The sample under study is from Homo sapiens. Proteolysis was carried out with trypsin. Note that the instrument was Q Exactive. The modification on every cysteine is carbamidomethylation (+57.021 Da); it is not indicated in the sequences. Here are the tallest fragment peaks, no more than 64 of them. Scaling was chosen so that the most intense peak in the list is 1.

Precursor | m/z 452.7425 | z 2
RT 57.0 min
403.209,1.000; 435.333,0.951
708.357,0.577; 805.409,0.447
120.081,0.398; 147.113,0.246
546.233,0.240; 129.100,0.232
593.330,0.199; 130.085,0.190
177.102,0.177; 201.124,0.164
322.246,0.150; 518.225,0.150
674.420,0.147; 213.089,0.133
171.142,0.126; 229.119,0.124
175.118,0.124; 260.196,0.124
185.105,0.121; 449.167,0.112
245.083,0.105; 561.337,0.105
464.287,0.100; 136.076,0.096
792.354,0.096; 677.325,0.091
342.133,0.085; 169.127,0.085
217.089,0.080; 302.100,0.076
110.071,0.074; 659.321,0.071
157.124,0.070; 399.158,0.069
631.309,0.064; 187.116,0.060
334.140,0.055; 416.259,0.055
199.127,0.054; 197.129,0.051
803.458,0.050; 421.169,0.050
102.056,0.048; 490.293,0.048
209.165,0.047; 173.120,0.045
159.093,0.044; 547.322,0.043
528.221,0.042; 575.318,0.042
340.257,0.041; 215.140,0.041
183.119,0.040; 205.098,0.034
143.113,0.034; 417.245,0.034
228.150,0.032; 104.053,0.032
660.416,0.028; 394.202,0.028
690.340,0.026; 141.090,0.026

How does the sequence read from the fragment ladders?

Precursor m/z = 452.7425, charge = 2+, neutral mass = 903.470 Da.

y ladder, read from the C-terminal end, beginning with water plus a proton (19.018):
y1 147.113: +128.095 = K
y2 260.196: +113.083 = L/I
y4 464.287: +204.091 = a mass that would fit F + G
y5 593.330: +129.043 = perhaps E
y6 708.357: +115.027 = D
y7 805.409: +97.052 = P
From the end of the y ladder to the whole peptide (MH+): 99.07 = V

These steps get as far as VPD[129.043 Da][204.091 Da]LK, leaving the gaps open. Mass does not tell L from I, so L stands for either.

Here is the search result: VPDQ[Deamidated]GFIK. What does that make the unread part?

129.043: Q[Deamidated], 129.043 by calculation
204.091: GF, 204.090 by calculation
Peptide mass: 903.470 Da (calculated).

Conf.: 99%
Identified fragments: 120.081 [F immonium], 130.085 [y1-NH3], 147.113 [y1], 197.129 [b2], 260.196 [y2], 302.100 [internal-DQ[Deamidated]G], 334.140 [internal-Q[Deamidated]GF], 394.202 [y7-H2O++], 403.209 [y7++], 449.167 [internal-DQ[Deamidated]GF], 464.287 [y4], 593.330 [y5], 690.340 [y6-H2O], 708.357 [y6], 805.409 [y7]